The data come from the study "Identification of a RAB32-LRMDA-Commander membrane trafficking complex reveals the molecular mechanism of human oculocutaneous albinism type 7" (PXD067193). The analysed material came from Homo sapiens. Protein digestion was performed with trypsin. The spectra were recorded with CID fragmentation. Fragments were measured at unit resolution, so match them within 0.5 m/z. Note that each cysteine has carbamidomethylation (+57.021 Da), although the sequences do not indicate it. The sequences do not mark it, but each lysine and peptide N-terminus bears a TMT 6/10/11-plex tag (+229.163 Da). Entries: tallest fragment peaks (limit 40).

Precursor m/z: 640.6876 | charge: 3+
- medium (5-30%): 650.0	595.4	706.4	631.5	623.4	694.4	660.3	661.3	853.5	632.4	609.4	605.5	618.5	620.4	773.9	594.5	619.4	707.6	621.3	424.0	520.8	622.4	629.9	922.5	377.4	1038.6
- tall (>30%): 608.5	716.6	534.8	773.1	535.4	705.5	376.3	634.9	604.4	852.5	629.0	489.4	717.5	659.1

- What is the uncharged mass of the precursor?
  1919.041 Da, found by subtracting 1.00728 from the m/z and multiplying the difference by 3.

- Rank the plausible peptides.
  DLHVSTGEFTDLK
Posterior probability: 99%

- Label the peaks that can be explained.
  376.3 y1, 377.4 y1 isotope, 489.4 y2, 534.8 b8^2, 595.4 b3, 604.4 y3, 605.5 y3 isotope, 608.5 b9^2, 634.9 precursor-H2O^3, 650.0 b10-H2O^2, 659.1 b10^2, 694.4 b4, 705.5 y4, 706.4 y4 isotope, 716.6 b11^2, 773.1 b12^2, 852.5 y5, 853.5 y5 isotope, 1038.6 y7

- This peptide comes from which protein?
  Centromere/kinetochore protein zw10 homolog (ZW10, O43264), residues 84 to 96.